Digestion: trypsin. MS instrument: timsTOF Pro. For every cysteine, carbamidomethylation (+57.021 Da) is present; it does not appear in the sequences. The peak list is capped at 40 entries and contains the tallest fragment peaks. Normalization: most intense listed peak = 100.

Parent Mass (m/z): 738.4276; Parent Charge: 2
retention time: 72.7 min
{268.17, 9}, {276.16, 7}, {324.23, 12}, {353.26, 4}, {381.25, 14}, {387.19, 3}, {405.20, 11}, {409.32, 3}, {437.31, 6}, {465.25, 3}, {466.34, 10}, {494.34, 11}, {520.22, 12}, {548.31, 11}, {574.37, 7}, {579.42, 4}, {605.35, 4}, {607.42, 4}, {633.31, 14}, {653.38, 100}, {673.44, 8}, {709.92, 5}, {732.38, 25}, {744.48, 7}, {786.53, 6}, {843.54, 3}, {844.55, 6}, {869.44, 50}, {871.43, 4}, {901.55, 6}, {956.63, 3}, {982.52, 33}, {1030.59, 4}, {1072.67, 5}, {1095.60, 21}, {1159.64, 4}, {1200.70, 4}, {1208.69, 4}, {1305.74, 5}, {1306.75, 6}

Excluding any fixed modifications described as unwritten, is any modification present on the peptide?
The answer is no.

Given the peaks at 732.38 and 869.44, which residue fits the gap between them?
Between the peaks lies a gap of 137.06, matching histidine (H), for which the residue mass is 137.06.

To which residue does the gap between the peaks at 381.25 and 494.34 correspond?
It works out to 113.09, which fits leucine or isoleucine (L/I) (residue mass 113.08).

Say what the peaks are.
- 268.17: b3
- 276.16: y2
- 324.23: internal-LPL
- 353.26: a4
- 381.25: b4
- 387.19: y3-H2O
- 405.20: y3
- 437.31: internal-LPLI
- 465.25: internal-HVLD
- 466.34: a5
- 494.34: b5
- 520.22: y4
- 548.31: y9 2+
- 574.37: internal-PLIIH
- 607.42: b6
- 633.31: y5
- 653.38: y11 2+
- 673.44: internal-PLIIHV
- 709.92: y12 2+
- 732.38: y6
- 744.48: b7
- 843.54: b8
- 869.44: y7
- 956.63: b9
- 982.52: y8
- 1095.60: y9
- 1200.70: b11
- 1208.69: y10
- 1305.74: y11
- 1306.75: y11 M+1

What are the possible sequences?
GLPLIIHVLDEEK - 0.99

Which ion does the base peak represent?
The ion observed at m/z 653.38 is y11 2+. It represents the last 11 residues (PLIIHVLDEEK), charge 2+.

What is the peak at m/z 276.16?
The peak at m/z 276.16 belongs to y2, i.e. the last 2 residues (EK), charge 1+.

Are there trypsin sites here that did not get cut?
Zero.

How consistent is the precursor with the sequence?
Theory gives m/z 738.4270; the error is then +0.8 ppm.